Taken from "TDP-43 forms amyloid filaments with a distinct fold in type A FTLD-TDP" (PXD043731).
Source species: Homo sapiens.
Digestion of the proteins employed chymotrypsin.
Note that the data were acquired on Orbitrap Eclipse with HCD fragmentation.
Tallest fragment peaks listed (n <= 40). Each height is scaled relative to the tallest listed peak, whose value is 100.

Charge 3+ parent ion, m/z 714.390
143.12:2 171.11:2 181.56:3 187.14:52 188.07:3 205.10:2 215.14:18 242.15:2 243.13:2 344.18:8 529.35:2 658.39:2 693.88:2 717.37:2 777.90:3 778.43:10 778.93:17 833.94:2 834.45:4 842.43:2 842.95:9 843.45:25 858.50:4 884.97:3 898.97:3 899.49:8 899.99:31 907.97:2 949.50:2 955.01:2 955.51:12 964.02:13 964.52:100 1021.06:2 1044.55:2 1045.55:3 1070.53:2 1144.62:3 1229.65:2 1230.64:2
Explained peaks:
143.12: int. GL-28
171.11: int. GL
187.14: a(2)
215.14: b(2)
242.15: int. QI
243.13: int. IE
344.18: b(3)
529.35: y(4)
658.39: y(5)
778.43: y(14)(2+)
778.93: y(14)(2+)+i
833.94: y(15)-18(2+)
834.45: y(15)-17(2+)
842.95: y(15)(2+)
858.50: y(7)
884.97: b(16)(2+)
899.49: y(16)(2+)
955.01: y(17)-18(2+)
955.51: y(17)-17(2+)
964.02: y(17)(2+)
1229.65: y(11)
1230.64: y(11)+i
Proposed sequence: TIEIEGLRGANESLERQIL (prob. 98%)
PTMs: none | Monoisotopic mass: 2140.1488 Da | Bonds covered: 9 of 18 | Organism: Homo sapiens